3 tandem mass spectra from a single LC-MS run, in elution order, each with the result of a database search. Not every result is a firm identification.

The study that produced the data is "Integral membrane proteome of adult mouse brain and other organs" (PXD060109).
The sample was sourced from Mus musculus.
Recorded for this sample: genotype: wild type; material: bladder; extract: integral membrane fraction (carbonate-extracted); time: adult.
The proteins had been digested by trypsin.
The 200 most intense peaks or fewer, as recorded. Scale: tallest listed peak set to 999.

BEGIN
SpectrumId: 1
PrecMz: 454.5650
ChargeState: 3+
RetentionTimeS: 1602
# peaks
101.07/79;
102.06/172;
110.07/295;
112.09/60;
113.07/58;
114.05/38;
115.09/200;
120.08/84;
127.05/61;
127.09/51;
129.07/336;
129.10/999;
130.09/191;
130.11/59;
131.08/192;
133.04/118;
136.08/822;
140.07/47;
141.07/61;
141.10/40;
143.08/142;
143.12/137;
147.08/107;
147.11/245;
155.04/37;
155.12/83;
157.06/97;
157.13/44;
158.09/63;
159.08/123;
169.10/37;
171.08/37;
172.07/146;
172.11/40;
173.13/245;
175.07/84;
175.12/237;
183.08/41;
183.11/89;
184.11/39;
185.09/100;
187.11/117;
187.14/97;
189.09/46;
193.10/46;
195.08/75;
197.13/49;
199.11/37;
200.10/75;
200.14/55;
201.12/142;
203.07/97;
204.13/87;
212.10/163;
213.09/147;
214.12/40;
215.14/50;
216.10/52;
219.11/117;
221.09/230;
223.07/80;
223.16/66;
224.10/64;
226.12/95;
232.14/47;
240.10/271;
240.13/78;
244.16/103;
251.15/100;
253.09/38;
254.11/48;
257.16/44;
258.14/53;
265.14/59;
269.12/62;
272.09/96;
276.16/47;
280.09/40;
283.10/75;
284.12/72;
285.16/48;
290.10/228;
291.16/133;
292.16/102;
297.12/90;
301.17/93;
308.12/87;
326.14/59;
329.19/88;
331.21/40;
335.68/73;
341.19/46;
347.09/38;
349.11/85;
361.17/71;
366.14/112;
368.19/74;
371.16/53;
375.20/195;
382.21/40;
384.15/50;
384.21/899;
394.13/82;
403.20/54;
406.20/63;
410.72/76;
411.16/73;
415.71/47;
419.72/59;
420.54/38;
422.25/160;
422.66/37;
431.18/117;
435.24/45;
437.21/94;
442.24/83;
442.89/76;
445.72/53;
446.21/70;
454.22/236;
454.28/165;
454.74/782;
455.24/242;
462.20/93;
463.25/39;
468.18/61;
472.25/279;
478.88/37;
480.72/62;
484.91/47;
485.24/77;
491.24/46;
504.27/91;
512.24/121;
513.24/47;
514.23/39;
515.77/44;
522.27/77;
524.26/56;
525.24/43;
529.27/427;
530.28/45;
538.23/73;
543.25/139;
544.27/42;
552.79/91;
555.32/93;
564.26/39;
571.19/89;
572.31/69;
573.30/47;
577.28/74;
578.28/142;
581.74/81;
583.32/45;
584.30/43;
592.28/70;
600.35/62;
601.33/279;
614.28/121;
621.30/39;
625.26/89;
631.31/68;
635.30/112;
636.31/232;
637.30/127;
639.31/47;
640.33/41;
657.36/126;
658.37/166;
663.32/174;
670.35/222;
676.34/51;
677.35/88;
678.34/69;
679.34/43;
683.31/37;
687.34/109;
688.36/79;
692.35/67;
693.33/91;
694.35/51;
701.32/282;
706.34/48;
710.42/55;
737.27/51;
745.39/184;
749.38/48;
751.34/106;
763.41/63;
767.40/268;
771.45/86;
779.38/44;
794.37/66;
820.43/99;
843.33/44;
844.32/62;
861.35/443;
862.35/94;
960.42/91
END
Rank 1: EQGNIYK(cam)PNNK, very low
Marked peaks:
ion	m/z
imm. Q	101.07
a1	102.06
y1-H2O	129.10
y1-NH3	130.09
y1-H2O isotope	130.11
y2++	131.08
imm. Y	136.08
y1	147.11
b2-H2O	240.10
b3-H2O	297.12
y5++	329.19
y3	375.20
y6++	410.72
b4-H2O	411.16
b7-NH3++	437.21
b7++	445.72
y4	472.25
b8-H2O++	485.24
y8-NH3++	515.77
b5-NH3	525.24
y9-NH3++	544.27
y9++	552.79
y5-NH3	640.33
y5	657.36
y6	820.43

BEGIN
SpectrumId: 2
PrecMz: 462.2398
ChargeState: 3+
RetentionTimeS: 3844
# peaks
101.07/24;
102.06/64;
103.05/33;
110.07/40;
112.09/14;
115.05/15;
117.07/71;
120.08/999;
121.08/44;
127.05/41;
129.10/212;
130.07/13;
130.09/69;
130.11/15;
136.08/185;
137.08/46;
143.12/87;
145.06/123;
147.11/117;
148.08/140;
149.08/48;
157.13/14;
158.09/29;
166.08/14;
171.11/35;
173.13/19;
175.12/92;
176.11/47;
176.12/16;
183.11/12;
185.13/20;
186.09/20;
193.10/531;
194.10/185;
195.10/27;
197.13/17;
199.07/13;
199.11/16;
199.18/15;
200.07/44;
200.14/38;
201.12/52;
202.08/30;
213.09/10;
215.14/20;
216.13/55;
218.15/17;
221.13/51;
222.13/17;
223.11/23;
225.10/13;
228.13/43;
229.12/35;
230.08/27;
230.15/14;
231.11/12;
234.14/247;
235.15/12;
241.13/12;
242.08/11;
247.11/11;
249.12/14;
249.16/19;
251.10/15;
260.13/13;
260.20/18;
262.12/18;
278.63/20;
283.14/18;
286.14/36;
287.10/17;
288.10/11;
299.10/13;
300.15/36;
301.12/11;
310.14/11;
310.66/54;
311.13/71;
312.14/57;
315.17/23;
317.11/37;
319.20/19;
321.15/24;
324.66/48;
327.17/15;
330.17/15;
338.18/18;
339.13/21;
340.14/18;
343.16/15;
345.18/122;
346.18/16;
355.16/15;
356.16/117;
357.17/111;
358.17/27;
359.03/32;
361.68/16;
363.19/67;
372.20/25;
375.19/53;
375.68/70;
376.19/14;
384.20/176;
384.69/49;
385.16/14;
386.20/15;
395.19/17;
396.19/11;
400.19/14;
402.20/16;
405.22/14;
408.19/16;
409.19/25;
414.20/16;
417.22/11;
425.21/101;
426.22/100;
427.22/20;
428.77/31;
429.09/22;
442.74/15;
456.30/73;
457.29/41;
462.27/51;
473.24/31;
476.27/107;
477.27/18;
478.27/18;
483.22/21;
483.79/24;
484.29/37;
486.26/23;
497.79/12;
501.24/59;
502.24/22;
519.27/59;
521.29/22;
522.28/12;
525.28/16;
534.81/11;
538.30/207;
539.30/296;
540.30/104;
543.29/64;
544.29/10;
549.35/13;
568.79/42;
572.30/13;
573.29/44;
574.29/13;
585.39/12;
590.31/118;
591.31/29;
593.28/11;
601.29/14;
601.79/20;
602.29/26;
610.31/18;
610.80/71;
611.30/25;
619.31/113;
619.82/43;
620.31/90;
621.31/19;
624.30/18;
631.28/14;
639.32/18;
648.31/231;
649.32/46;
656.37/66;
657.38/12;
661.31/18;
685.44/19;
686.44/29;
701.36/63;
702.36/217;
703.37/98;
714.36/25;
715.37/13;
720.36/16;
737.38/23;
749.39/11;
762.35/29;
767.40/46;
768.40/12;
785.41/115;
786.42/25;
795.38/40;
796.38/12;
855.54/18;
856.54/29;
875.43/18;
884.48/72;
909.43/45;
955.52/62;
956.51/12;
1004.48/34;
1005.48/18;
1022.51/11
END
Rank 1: SGGDLAVEISHTAK, high
Mods: none
Bond coverage: 11 of 13
Marked peaks:
ion	m/z
imm. E	102.06
imm. H	110.07
a2	117.07
b2-H2O	127.05
y1-H2O	129.10
y1-NH3	130.09
y1-H2O isotope	130.11
b2	145.06
y1	147.11
y2-H2O	200.14
y2-NH3	201.12
b3	202.08
y2	218.15
b4-H2O	299.10
b4	317.11
y3	319.20
y8++	442.74
y9++	478.27
b6-H2O	483.22
y5-H2O	525.28
y10++	534.81
y5	543.29
y5 isotope	544.29
b13-H2O++	610.80
b13-H2O++ isotope	611.30
y6	656.37
y6 isotope	657.38
y7-H2O	767.40
y7-H2O isotope	768.40
y7	785.41
y7 isotope	786.42
y8	884.48
y9	955.52
y9 isotope	956.51

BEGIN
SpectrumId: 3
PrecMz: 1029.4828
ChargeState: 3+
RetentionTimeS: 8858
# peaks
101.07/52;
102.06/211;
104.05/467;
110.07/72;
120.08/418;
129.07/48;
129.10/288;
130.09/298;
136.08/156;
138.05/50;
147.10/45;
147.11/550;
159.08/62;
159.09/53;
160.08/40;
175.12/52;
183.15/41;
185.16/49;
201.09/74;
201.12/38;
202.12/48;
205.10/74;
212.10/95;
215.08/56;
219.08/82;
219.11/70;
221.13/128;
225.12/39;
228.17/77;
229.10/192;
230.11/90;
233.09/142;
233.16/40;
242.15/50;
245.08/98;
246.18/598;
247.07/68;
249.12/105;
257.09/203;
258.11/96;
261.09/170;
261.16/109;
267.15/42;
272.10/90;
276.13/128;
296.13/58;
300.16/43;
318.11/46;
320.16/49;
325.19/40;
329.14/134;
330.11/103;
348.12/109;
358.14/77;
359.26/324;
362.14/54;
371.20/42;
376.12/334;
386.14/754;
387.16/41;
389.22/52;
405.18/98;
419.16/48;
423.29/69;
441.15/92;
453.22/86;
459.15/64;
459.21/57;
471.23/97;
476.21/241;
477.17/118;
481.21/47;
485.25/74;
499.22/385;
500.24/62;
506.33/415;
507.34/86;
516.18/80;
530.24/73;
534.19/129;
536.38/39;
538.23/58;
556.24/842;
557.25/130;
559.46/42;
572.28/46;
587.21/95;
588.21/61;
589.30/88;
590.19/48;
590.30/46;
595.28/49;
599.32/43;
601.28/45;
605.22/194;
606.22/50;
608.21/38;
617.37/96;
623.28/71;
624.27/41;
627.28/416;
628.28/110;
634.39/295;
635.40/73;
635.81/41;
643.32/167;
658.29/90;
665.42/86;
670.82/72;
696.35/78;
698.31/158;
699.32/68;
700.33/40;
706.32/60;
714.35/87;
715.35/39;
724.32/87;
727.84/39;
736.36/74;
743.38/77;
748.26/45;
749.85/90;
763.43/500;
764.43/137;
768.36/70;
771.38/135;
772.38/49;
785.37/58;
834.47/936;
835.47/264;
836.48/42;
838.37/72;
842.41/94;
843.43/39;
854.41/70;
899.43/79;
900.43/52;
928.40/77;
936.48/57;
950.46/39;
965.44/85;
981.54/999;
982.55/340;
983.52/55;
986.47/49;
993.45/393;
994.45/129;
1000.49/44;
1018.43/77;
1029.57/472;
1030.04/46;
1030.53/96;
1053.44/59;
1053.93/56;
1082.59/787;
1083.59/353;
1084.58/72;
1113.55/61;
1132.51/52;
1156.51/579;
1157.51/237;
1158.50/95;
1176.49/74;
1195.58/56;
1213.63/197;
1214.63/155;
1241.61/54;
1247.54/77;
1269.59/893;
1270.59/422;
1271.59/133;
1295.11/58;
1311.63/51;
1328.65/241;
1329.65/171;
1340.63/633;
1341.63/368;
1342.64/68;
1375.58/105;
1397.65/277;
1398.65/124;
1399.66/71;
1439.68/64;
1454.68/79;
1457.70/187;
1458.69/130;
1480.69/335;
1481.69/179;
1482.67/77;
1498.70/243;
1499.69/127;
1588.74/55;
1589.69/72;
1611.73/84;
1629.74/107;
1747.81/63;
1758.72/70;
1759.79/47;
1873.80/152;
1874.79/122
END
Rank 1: C(pyrocam)LELGAASAHYIAGTMEDMTFAEQFIVK, medium
Marked peaks:
ion	m/z
imm. Q	101.07
imm. E	102.06
imm. M	104.05
imm. H	110.07
imm. F	120.08
int(GA)	129.07
y1-H2O	129.10
y1-NH3	130.09
imm. Y	136.08
y1	147.11
int(AS)	159.08
int(AE)	201.09
int(TM-CO)	205.10
int(AAS-H2O)	212.10
int(TM-H2O)	215.08
int(DM-CO)	219.08
int(FA)	219.11
int(TF-CO)	221.13
y2-H2O	228.17
a2	229.10
int(AAS)	230.11
int(TM)	233.09
int(FI-CO)	233.16
int(LGA)	242.15
int(ED)	245.08
y2	246.18
int(DM)	247.07
int(TF)	249.12
b2	257.09
int(EQ)	258.11
int(ME)	261.09
int(FI)	261.16
int(QF)	276.13
int(SAH)	296.13
int(ELG)	300.16
int(TFA)	320.16
int(AEQ)	329.14
int(DMT-H2O)	330.11
int(DMT)	348.12
a3	358.14
y3	359.26
int(MED)	376.12
b3	386.14
int(EQF-H2O)	387.16
int(QFI)	389.22
int(EQF)	405.18
int(GTME)	419.16
a4	471.23
int(FAEQ)	476.21
int(TMED)	477.17
b4-H2O	481.21
int(AHYI)	485.25
b4	499.22
y4	506.33
y4 isotope	507.34
b5-H2O	538.23
b5	556.24
b5 isotope	557.25
y5-NH3	617.37
b6	627.28
b6 isotope	628.28
y5	634.39
y5 isotope	635.40
b13++	670.82
b7	698.31
b14++	699.32
b15++	749.85
y6	763.43
y6 isotope	764.43
y7	834.47
y7 isotope	835.47
y7 2nd isotope	836.48
b9-H2O	838.37
b18-H2O++	928.40
y8	981.54
y8 isotope	982.55
b10	993.45
b10 isotope	994.45
b20++	1053.44
b20++ isotope	1053.93
y9	1082.59
y9 isotope	1083.59
b11	1156.51
y10	1213.63
y10 isotope	1214.63
a12	1241.61
b12	1269.59
b12 isotope	1270.59
b12 2nd isotope	1271.59
y11-NH3	1311.63
y11	1328.65
y11 isotope	1329.65
b13	1340.63
b13 isotope	1341.63
b13 2nd isotope	1342.64
b14	1397.65
b14 isotope	1398.65
b14 2nd isotope	1399.66
y12-H2O	1439.68
y12	1457.70
y12 isotope	1458.69
b15-H2O	1480.69
b15-H2O isotope	1481.69
b15	1498.70
b15 isotope	1499.69
y13	1588.74
b16-H2O	1611.73
b16	1629.74
b18	1873.80